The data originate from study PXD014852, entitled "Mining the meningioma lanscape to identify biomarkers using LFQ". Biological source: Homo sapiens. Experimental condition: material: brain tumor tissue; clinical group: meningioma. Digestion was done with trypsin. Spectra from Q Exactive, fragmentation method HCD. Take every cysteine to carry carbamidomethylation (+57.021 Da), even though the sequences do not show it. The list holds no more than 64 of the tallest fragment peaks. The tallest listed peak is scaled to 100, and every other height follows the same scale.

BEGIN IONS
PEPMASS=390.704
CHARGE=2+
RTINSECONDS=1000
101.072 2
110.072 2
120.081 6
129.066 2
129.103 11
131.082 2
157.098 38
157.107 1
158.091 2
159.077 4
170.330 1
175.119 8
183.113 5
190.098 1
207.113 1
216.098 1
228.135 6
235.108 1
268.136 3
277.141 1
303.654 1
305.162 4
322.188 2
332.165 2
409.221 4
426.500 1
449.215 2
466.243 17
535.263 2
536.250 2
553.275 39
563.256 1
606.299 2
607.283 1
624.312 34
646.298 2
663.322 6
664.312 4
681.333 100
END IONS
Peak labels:
mz,ion
175.12,y1 +R
322.19,y2 +F
409.22,y3 +S
466.24,y4 +G
553.28,y5 +S
277.14,y5(2+)
624.31,y6 +A
681.33,y7 +G
157.10,b2 +VG
228.14,b3 +A
157.11,y1-H2O
158.09,y1-NH3
305.16,y2-NH3
449.22,y4-NH3
535.26,y5-H2O
536.25,y5-NH3
268.14,y5-H2O(2+)
607.28,y6-NH3
303.65,y6-H2O(2+)
663.32,y7-H2O
664.31,y7-NH3
332.17,y7-H2O(2+)
129.10,a2
101.07,internal GA-CO
129.07,internal GA
131.08,internal AS-CO
159.08,internal AS
207.11,internal SF-CO
216.10,internal GAS
235.11,internal SF
120.08,imm(F)
Rank 1: VGASGSFR, probability 99%
PTMs: none; Intensity explained: 95%; Protein match: Histone H1.0 (H1-0, P07305); Location: 87-94; Neutral mass: 779.393 Da